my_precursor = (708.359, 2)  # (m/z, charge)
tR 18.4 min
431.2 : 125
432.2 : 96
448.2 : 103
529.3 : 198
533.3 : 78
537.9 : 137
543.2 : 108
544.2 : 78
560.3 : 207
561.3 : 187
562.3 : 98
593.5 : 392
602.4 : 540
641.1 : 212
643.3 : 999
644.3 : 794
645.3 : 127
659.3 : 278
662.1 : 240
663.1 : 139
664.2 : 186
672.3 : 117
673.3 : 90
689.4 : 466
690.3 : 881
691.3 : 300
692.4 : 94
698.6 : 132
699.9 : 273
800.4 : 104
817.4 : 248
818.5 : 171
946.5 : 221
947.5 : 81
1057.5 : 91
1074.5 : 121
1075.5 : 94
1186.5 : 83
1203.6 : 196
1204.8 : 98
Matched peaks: y3 at 431.2, y4 at 560.3, y5 at 689.4, y6 at 817.4, y7 at 946.5, y8 at 1074.5, y8^2 at 537.9, y9 at 1203.6, y9^2 at 602.4, y4-NH3 at 543.2, y6-NH3 at 800.4, y8-NH3 at 1057.5, y9-NH3 at 1186.5, y9-H2O^2 at 593.5, y7 iso1 at 947.5, y8 iso1 at 1075.5, y9 iso1 at 1204.8
Peptide: VIEQEQEEQRK (0.99)
Molecular formula: C58H98N18O23; Theoretical neutral mass: 1414.7052 Da; Intensity explained: 36%; Bond coverage: 7 of 10; Protein match: Small subunit ribosomal protein S1 (HNR31_001781, A0A7V9Z6U8); Position in protein: 174-184; Precursor neutral mass: 1414.703 Da

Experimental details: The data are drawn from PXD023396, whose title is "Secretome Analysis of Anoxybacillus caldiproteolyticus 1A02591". Sample from Thermaerobacillus caldiproteolyticus. Experimental condition: strain: 1A02591; material: culture supernatant (secretome); medium: casein medium (0.3% casein, 0.2% yeast extract, artificial seawater, pH 7.5); time: 12 h growth at 55°C; extract: TCA/acetone precipitated proteins, trypsin digest; genome: JAEILW000000000. Protein digestion was performed with trypsin. The mass spectrometer used was LTQ Orbitrap Elite, with CID as the fragmentation method. Expect fragment mass errors of up to 0.5 m/z.